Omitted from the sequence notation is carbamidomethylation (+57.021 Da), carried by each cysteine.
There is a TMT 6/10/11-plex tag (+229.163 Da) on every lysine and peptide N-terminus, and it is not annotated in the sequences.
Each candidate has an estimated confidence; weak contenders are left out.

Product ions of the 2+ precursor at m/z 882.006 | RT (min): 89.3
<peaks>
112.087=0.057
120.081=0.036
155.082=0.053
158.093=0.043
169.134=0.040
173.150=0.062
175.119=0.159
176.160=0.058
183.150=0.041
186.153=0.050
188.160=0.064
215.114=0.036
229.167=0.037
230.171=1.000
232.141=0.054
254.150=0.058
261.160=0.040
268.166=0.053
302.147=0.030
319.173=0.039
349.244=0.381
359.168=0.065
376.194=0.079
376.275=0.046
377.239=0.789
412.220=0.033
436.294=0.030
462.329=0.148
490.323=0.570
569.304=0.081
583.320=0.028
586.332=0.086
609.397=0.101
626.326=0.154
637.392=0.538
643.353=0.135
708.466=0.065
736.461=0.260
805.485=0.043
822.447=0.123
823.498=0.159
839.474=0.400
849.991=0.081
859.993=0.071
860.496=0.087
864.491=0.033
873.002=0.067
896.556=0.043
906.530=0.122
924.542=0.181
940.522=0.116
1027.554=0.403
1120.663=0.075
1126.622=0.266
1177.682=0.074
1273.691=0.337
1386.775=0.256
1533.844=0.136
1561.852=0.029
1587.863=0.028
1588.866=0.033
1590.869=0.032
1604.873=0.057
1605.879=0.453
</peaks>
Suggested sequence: FLFVSTPVGPLGSGR, 99%
PTMs: only the fixed ones
Theoretical neutral mass: 1761.9980 Da
Matched intensity: 84%
Cleavages seen: 12 of 14
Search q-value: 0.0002
Order not shown by the fragments: P7-V8, P10-L11
Ions assigned: immonium R-17 (112.087); immonium F (120.081); int GP (155.082); y1-17 (158.093); y1 (175.119); y2-17 (215.114); tag ion (230.171); y2 (232.141); int PVG (254.150); int LF (261.160); int GPL (268.166); y3-17 (302.147); y3 (319.173); a1 (349.244); y4-17 (359.168); y4 (376.194); b1 (377.239); int PLGSG (412.220); a2 (462.329); b2 (490.323); y6-17 (569.304); y6 (586.332); a3 (609.397); y7-17 (626.326); b3 (637.392); y7 (643.353); a4 (708.466); b4 (736.461); b5-18 (805.485); y9-17 (822.447); b5 (823.498); y9 (839.474); p-18^2+ (873.002); a6 (896.556); b6-18 (906.530); b6 (924.542); y10 (940.522); y11 (1027.554); b8 (1120.663); y12 (1126.622); b9 (1177.682); y13 (1273.691); y14 (1386.775)

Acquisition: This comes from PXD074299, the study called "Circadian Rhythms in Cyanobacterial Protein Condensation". The sample material stems from Synechococcus elongatus PCC 7942 = FACHB-805. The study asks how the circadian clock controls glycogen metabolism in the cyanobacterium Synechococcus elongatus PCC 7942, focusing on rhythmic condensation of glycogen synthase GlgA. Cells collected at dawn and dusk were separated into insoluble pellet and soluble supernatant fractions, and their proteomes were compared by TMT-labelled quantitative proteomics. The sample: strain: PCC 7942; time: dusk; extract: insoluble pellet fraction. Enzymatic digestion was performed using trypsin. Instrument: Orbitrap Fusion Lumos, HCD.